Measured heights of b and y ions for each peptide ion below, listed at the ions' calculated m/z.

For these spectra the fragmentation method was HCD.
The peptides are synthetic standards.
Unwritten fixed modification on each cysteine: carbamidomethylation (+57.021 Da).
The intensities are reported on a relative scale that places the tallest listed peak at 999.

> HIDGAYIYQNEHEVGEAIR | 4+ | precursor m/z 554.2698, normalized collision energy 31
175.1190: 150 y1; 212.1030: 60 b4 2+; 251.1503: 130 b2; 288.2030: 20 y2; 359.2401: 70 y3;
366.1772: 40 b3; 423.1987: 60 b4; 455.7407: 90 y8 2+; 482.2320: 40 y12 3+; 488.2827: 30 y4;
494.2358: 519 b5; 520.2620: 60 y9 2+; 545.3042: 250 y5; 577.2834: 180 y10 2+; 641.3127: 210 y11 2+;
644.3726: 160 y6; 657.2991: 859 b6; 722.8444: 999 y12 2+; 770.3832: 200 b7; 773.4152: 170 y7;
779.3864: 140 y13 2+; 910.4741: 160 y8; 933.4465: 30 b8; 982.4609: 40 y17 2+; 1039.5167: 30 y9;
1153.5596: 90 y10

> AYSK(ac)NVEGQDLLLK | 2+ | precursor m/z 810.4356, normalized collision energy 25
147.1128: 140 y1; 235.1077: 140 b2; 260.1969: 220 y2; 322.1397: 40 b3; 373.2809: 160 y3;
486.3650: 70 y4; 492.2453: 50 b4; 601.3920: 110 y5; 606.2882: 120 b5; 624.2988: 20 b11 2+;
649.8694: 210 y11 2+; 680.8408: 10 b12 2+; 693.3854: 450 y12 2+; 705.3566: 230 b6; 729.4505: 60 y6;
774.9171: 80 y13 2+; 786.4720: 569 y7; 834.3992: 80 b7; 891.4207: 20 b8; 915.5146: 999 y8;
1014.5830: 360 y9; 1019.4792: 30 b9; 1128.6259: 699 y10; 1134.5062: 30 b10; 1247.5902: 50 b11;
1298.7314: 90 y11; 1360.6743: 60 b12; 1385.7634: 160 y12; 1473.7584: 40 b13

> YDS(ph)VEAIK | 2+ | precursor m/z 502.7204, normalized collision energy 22
147.1128: 689 y1; 260.1969: 210 y2; 279.0975: 839 b2; 331.2340: 320 y3; 421.1888: 60 y7 2+;
446.0959: 140 b3; 460.2766: 390 y4; 559.3450: 260 y5; 674.2069: 70 b5; 726.3433: 999 y6;
745.2440: 70 b6; 841.3703: 919 y7; 858.3281: 90 b7

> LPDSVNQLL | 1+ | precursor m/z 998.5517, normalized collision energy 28
132.1019: 20 y1; 211.1441: 50 b2; 326.1711: 90 b3; 373.2445: 40 y3; 413.2031: 210 b4;
487.2875: 130 y4; 512.2715: 350 b5; 586.3559: 20 y5; 626.3144: 569 b6; 673.3879: 20 y6;
754.3730: 999 b7; 867.4570: 739 b8; 885.4677: 260 y8

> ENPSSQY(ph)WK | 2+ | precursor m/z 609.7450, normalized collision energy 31
147.1128: 100 y1; 244.0928: 150 b2; 333.1921: 80 y2; 488.2022: 999 y7 2+; 576.2218: 150 y3;
704.2803: 60 y4; 791.3124: 310 y5; 878.3444: 310 y6; 975.3972: 470 y7

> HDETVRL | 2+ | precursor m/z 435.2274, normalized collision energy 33
132.1019: 60 y1; 253.0931: 350 b2; 288.2030: 30 y2; 369.6801: 60 b6 2+; 382.1357: 30 b3;
387.2714: 30 y3; 483.1834: 50 b4; 488.3191: 150 y4; 582.2518: 30 b5; 617.3617: 480 y5;
732.3887: 999 y6

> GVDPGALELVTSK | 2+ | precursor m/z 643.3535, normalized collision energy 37
147.1128: 220 y1; 157.0972: 859 b2; 234.1448: 400 y2; 272.1241: 300 b3; 335.1925: 819 y3;
369.1768: 20 b4; 395.2395: 20 y7 2+; 434.2609: 390 y4; 497.2354: 70 b6; 507.7951: 999 y10 2+;
547.3450: 430 y5; 565.3086: 20 y11 2+; 610.3195: 20 b7; 676.3876: 549 y6; 739.3621: 10 b8;
789.4716: 569 y7; 852.4462: 10 b9; 860.5088: 340 y8; 917.5302: 849 y9; 1014.5830: 509 y10;
1129.6100: 70 y11

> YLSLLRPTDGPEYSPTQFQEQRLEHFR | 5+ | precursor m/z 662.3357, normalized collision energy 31
175.1190: 83 y1; 277.1547: 281 b2; 322.1874: 21 y2; 364.1867: 62 b3; 459.2463: 104 y3;
477.2708: 21 b4; 493.2700: 83 y7 2+; 557.7913: 62 y8 2+; 558.8060: 52 b10 2+; 572.6252: 323 y13 3+;
590.3548: 21 b5; 601.6359: 42 y14 3+; 607.3324: 10 b11 2+; 621.8206: 166 y9 2+; 671.8537: 83 b12 2+;
695.3547: 395 y10 2+; 701.3729: 21 y5; 731.3555: 31 y17 3+; 746.4559: 62 b6; 750.3627: 62 y18 3+;
759.3840: 333 y11 2+; 796.9014: 21 b14 2+; 809.9079: 312 y12 2+; 858.4343: 999 y13 2+; 901.9503: 250 y14 2+;
944.4669: 42 y23 3+; 983.4819: 166 y15 2+; 1011.1722: 21 y25 3+; 1033.5151: 31 b18 2+; 1048.0032: 31 y16 2+;
1059.5834: 31 b9; 1116.6047: 62 b10; 1342.7002: 52 b12